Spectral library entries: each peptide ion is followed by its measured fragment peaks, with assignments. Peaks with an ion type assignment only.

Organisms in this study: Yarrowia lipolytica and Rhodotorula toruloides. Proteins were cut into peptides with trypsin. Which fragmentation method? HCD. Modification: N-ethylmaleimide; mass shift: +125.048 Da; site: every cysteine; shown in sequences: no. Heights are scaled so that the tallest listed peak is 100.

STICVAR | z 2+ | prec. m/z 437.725
112.087: 1 <immonium R-NH3>
158.092: 2 <y1-NH3>
161.092: 21 <a2>
171.076: 5 <b2-H2O>
175.119: 17 <y1>
187.144: 9 <int. TI-CO>
189.087: 19 <b2>
197.129: 4 <int. TI-H2O>
215.139: 3 <int. TI>
229.129: 2 <y2-NH3>
246.156: 5 <y2>
284.161: 8 <b3-H2O>
314.153: 3 <int. IC-CO>
328.196: 2 <y3-NH3>
342.148: 4 <int. IC>
343.686: 11 <y5(2+)>
345.224: 16 <y3>
428.721: 9 <prec-H2O(2+)>
441.218: 1 <int. ICV>
556.256: 2 <y4-NH3>
573.280: 100 <y4>
686.363: 78 <y5>
787.415: 3 <y6>
Reliability: very high

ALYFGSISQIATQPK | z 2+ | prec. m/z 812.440
120.080: 10 <immonium F>
129.102: 6 <y1-H2O>
136.075: 67 <immonium Y>
157.132: 16 <a2>
185.127: 23 <b2>
226.155: 5 <y2-H2O>
244.164: 35 <y2>
283.143: 15 <int. YF-CO>
311.137: 10 <int. YF>
348.190: 35 <b3>
354.211: 7 <y3-H2O>
355.196: 11 <y3-NH3>
473.273: 15 <y4>
544.309: 22 <y5>
621.304: 13 <b6-H2O>
638.845: 6 <y12(2+)>
657.386: 14 <y6>
720.377: 7 <y13(2+)>
785.448: 11 <y7>
872.480: 72 <y8>
985.563: 23 <y9>
1072.599: 24 <y10>
1129.618: 100 <y11>
1276.690: 57 <y12>
1439.748: 9 <y13>
Reliability: very high

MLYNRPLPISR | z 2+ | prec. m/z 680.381
136.074: 14 <immonium Y>
175.118: 50 <y1>
217.136: 40 <a2>
245.128: 41 <b2>
455.260: 27 <y4-NH3>
472.290: 18 <y4>
493.267: 20 <b8(2+)>
549.800: 22 <b9(2+)>
671.373: 67 <prec-H2O(2+)>
678.341: 31 <b5>
682.424: 100 <y6>
888.481: 40 <b7>
935.539: 23 <y8-NH3>
1098.618: 66 <b9>
1185.652: 37 <b10>
Reliability: very high

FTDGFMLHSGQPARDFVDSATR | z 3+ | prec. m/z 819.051
120.079: 21 <immonium F>
175.118: 6 <y1>
221.127: 17 <a2>
249.122: 11 <b2>
421.170: 7 <b4>
434.232: 32 <y4>
617.806: 15 <y11(2+)>
698.003: 45 <y19(3+)>
710.348: 21 <y13(2+)>
736.345: 35 <y20(3+)>
753.865: 45 <y14(2+)>
770.027: 34 <y21(3+)>
773.355: 8 <b14(2+)>
813.044: 35 <prec-H2O(3+)>
813.390: 11 <y15-H2O(2+)>
822.395: 100 <y15(2+)>
878.937: 79 <y16(2+)>
944.459: 87 <y17(2+)>
949.424: 11 <b8>
1011.460: 21 <b18(2+)>
1017.989: 16 <y18(2+)>
1046.499: 37 <y19(2+)>
1095.506: 8 <y20-NH3(2+)>
1104.015: 62 <y20(2+)>
1154.529: 8 <y21(2+)>
Reliability: very high